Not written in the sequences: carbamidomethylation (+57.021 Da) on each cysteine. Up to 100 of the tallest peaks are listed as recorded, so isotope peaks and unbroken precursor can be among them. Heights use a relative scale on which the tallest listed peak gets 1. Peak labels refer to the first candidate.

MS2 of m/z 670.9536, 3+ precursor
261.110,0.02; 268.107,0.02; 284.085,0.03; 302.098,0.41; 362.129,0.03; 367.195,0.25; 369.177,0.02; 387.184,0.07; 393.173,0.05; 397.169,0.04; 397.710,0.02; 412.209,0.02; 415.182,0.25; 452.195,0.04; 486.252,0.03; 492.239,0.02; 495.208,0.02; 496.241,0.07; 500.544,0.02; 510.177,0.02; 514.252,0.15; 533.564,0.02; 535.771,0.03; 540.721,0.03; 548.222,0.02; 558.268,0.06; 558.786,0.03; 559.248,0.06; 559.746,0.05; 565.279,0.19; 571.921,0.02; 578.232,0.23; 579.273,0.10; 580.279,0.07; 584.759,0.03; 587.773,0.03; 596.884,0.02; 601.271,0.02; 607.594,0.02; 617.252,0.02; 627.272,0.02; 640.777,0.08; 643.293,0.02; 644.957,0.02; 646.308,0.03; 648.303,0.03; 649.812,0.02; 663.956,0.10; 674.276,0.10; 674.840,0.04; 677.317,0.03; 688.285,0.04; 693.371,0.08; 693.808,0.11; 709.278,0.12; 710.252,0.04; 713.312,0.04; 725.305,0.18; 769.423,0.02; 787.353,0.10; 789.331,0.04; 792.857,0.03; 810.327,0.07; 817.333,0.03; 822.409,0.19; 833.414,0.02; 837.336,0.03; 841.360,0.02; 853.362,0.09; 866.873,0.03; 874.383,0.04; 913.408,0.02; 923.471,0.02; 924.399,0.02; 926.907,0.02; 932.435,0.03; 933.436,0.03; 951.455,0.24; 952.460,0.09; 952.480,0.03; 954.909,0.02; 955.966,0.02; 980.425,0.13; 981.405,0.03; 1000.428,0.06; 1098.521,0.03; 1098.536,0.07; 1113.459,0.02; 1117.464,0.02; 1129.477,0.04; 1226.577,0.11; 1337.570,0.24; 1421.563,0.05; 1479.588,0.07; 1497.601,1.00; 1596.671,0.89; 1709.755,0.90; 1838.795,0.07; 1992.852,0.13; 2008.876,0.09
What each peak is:
ion	m/z
y(4)++	261.110
y(5)	578.232
y(6)	709.278
y(7)	810.327
y(9)	980.425
y(10)++	559.248
y(11)++	640.777
y(12)	1337.570
y(13)	1497.601
y(14)	1596.671
y(15)	1709.755
y(16)	1838.795
b(3)	302.098
b(4)	415.182
b(5)	514.252
b(6)	674.276
b(11)++	601.271
y(13)-H2O	1479.588
b(3)-H2O	284.085
b(4)-H2O	397.169
b(5)-H2O	496.241
a(4)	387.184
a(5)	486.252
y(10)++ isotope	559.746
What it could be: {"DGELVCGYHGLTMGCEGR": "99%"}
Modifications: only the fixed ones
Chemical formula: C81H127N25O29S3
Monoisotopic mass: 2009.8394 Da
Precursor error: -0.2 ppm
Intensity explained: 57%
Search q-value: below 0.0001
Protein match: Vanillate demethylase oxygenase subunit A vanA (vanA, A0A0H3CAL1)
Location: 71-88
Taxon: Caulobacter vibrioides
Residues whose order the peaks leave open: D1-G2, G10-L11, C15-R18

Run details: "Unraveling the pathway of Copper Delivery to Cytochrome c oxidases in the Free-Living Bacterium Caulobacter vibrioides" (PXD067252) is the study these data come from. Taxon: Caulobacter vibrioides NA1000. Sample conditions: strain: NA1000; material: whole cells. The sample was digested using trypsin. Which instrument? timsTOF Pro.